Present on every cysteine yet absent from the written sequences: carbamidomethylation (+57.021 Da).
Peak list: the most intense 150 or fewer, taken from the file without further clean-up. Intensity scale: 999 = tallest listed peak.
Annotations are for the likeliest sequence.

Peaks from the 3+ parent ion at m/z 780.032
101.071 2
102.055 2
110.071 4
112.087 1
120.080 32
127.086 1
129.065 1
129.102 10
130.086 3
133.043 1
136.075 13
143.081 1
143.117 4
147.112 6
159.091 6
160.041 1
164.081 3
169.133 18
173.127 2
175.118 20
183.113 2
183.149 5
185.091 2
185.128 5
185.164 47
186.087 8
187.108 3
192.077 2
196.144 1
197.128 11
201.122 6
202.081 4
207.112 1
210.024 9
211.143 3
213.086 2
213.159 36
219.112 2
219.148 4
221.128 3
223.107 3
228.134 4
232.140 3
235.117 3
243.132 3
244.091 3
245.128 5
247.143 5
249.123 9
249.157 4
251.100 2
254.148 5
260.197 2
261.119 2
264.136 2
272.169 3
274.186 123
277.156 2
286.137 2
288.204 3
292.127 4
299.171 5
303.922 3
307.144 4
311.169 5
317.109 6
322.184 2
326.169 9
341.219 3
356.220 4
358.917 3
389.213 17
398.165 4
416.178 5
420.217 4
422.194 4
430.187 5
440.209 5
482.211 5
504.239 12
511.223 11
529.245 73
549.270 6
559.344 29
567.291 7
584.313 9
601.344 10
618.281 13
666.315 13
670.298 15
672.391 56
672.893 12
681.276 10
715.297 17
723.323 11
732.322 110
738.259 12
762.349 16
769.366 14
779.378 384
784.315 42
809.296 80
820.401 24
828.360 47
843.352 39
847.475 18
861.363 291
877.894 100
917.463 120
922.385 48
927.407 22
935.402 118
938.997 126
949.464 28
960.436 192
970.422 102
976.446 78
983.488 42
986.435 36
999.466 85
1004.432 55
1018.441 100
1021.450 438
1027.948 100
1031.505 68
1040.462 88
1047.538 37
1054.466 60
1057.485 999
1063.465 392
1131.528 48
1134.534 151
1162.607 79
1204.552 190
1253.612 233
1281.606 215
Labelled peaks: 175.118 -> y1; 274.186 -> y2; 389.213 -> y3; 504.239 -> y4; 618.281 -> y5; 732.322 -> y6; 861.363 -> y7; 960.436 -> y8; 1057.485 -> y9; 529.245 -> y9^2; 1204.552 -> y10; 828.360 -> y14^2; 877.894 -> y15^2; 935.402 -> y16^2; 1027.948 -> y18^2; 1063.465 -> y19^2; 213.159 -> b2; 1021.450 -> b10; 1134.534 -> b11; 1281.606 -> b12; 715.297 -> y6-NH3; 843.352 -> y7-H2O; 1040.462 -> y9-NH3; 1054.466 -> y19-H2O^2; 1004.432 -> b10-NH3; 185.164 -> a2; 1253.612 -> a12; 169.133 -> int PV-CO; 185.128 -> int LA; 186.087 -> int AN; 187.108 -> int VS; 197.128 -> int PV; 202.081 -> int SN; 244.091 -> int EN; 245.128 -> int FP; 251.100 -> int D(+21.98)L; 286.137 -> int ADV; 299.171 -> int LAN; 326.169 -> int PVE; 398.165 -> int D(+21.98)LF; 416.178 -> int DVSN; 440.209 -> int PVEN; 102.055 -> imm. E; 112.087 -> imm. R-NH3; 120.080 -> imm. F
Call: VLANADVSNDLFPVENNDDVR with a sodium ion in place of a proton (+21.982 Da) (unlocalised)
Certainty: strong, 90%
Other candidates: none
Neutral mass: 2337.074 Da

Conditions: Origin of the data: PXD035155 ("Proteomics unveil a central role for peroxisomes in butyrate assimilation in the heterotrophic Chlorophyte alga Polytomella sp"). Species: Polytomella sp. SAG 198.80. The sample: strain: SAG 198.80; material: cells; medium: HAP medium with acetate (1 gC/L); time: exponential growth phase. Cleaved with trypsin. MS instrument: Q Exactive HF.